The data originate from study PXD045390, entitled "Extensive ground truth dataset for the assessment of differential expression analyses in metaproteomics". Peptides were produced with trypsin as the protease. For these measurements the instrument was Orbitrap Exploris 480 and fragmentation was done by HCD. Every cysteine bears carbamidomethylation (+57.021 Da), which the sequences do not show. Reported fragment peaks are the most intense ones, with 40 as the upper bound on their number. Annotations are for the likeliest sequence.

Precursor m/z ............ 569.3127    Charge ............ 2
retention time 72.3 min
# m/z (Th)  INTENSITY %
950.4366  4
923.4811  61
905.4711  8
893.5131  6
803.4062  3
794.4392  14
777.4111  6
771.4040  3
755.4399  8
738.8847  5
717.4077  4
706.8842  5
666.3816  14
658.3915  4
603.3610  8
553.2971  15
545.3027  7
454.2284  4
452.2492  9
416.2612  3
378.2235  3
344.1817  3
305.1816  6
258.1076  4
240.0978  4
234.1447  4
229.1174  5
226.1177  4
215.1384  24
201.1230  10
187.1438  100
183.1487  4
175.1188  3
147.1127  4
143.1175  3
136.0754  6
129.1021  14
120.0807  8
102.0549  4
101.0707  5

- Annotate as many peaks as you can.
    147.1127 y1 +K
  234.1447 y2 +S
  305.1816 y3 +A
  452.2492 y4 +F
  553.2971 y5 +T
  666.3816 y6 +L
  794.4392 y7 +Q
  923.4811 y8 +E
  215.1384 b2 +TI
  344.1817 b3 +E
  129.1021 y1-H2O
  777.4111 y7-NH3
  905.4711 y8-H2O
  454.2284 b4-H2O
  187.1438 a2
  240.0978 int(EQ-H2O)
  258.1076 int(EQ)
  101.0707 imm(Q)
  102.0549 imm(E)
  120.0807 imm(F)

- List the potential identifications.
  {"TIEQLTFASK": "confident, 99%"}
Likely also present: VEGM(+15.99)RPYTPLELAGR, charge 3, m/z 568.96; its peaks: y1 175.1188, b2 229.1174, y4 416.2612, y5 545.3027, y6 658.3915, y7 755.4399, b8 950.4366